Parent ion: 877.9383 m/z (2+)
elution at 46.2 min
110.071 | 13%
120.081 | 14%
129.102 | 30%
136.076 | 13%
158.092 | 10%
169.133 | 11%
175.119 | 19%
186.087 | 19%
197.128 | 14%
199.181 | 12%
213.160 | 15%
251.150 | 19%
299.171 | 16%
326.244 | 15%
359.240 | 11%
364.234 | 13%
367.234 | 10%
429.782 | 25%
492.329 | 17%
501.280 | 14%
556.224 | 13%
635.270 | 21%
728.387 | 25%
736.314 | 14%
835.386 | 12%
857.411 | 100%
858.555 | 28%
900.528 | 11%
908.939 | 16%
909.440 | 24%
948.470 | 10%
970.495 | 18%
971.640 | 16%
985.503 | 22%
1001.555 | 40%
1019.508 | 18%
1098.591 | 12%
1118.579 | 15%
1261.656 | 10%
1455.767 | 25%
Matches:
1. MFTGSIVAIVTPM(ox)DEK [60%]
2. MFTGSIVALVTPM(ox)DEK [30%]
I/L variants: identical fragment masses.
Neutral mass: 1753.862 Da
Annotation (first sequence):
y5: 635.27
y6: 736.31
y7: 835.39
y8: 948.47
y9: 1019.51
y10: 1118.58
y1-H2O: 129.10
b10-H2O: 1001.56
imm F: 120.08

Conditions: Proteolysis was carried out with trypsin. Instrument and fragmentation method: Orbitrap Exploris 480, HCD.